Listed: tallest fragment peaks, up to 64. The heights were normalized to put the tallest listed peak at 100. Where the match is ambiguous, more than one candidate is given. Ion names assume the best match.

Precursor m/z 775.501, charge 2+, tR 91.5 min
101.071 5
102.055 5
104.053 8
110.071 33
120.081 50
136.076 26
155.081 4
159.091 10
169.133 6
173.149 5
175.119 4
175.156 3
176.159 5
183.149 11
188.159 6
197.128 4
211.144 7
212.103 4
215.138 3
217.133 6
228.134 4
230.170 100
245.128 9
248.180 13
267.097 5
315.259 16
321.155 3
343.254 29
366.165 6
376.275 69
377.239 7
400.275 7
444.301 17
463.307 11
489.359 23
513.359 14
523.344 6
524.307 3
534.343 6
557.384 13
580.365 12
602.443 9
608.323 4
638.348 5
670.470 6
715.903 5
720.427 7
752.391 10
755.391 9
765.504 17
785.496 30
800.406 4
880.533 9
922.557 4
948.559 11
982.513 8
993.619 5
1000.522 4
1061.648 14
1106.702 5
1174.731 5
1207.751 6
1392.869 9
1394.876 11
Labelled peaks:
* 136.08 = Imm-Y
* 230.17 = whole tag
* 315.26 = a1
* 343.25 = b1
* 376.28 = y1
* 444.30 = b2
* 489.36 = y2
* 557.38 = b3
* 602.44 = y3
* 670.47 = b4
* 765.50 = y4
* 785.50 = b5
* 880.53 = y5
* 948.56 = b6
* 993.62 = y6
* 1061.65 = b7
* 1106.70 = y7
* 1174.73 = b8
* 1207.75 = y8
Top hit: (tmt)-LTLLDYLIK(tmt), probability 50% or (tmt)-LTLLDYLLK(tmt), probability 50%

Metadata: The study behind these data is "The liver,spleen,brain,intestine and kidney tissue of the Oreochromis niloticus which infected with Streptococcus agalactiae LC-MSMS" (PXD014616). The sample analysed here came from Oreochromis niloticus niloticus. The sample: fraction: 10. The proteins had been digested by trypsin. The fragmentation method was HCD, and the measurements were made on Q Exactive.